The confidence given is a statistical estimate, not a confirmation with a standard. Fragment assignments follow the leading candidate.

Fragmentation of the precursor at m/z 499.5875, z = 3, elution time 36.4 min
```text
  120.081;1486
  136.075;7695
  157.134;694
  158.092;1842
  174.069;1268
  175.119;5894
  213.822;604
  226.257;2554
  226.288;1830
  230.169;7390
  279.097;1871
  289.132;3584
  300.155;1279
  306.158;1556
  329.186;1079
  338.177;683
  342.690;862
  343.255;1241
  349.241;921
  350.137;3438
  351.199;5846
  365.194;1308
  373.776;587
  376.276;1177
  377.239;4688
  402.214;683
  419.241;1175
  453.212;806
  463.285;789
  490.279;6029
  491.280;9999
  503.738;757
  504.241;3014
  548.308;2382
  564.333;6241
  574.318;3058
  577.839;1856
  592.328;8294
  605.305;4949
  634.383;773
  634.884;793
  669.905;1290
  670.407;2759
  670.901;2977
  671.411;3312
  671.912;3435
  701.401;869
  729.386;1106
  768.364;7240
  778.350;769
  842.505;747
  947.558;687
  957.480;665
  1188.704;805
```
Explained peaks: 491.280 b2, 592.328 b3, 136.075 Y immonium, 230.169 cleaved tag, 768.364 y6, 564.333 a3, 490.279 y4, 175.119 y1, 605.305 y5, 377.239 b1, 289.132 y2-NH3, 574.318 b3-H2O, 504.241 b6 2+, 279.097 int(YD), 158.092 y1-NH3, 306.158 y2, 120.081 F immonium, 365.194 b4 2+, 300.155 int(DAI), 419.241 y3, 729.386 b4, 349.241 a1, 453.212 y7 2+, 463.285 a2, 503.738 y8 2+, 402.214 y3-NH3
Match: [TMT6plex]-FNTHYDAIMR [0.99]
PTMs: a TMT 6/10/11-plex tag on the N-terminus
Molecular formula: C64[13C]4H102N17[15N]O18S
Calculated monoisotopic mass: 1495.7445 Da
Error: -2.5 ppm
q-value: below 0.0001
From protein: ER degradation-enhancing alpha-mannosidase-like protein 3 (EDEM3, Q9BZQ6)
Location: 315-324
Species: Homo sapiens
Observed mass: 1495.741 Da
Order taken from the database: none

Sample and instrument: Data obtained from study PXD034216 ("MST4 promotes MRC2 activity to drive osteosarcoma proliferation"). Taxon: Homo sapiens. The sample: strain: SaOS-2; material: osteosarcoma cells; tmt mix: MST4 overexpression and empty vector control, three replicates each. Proteins were cut into peptides with trypsin. Acquired on Orbitrap Fusion with HCD.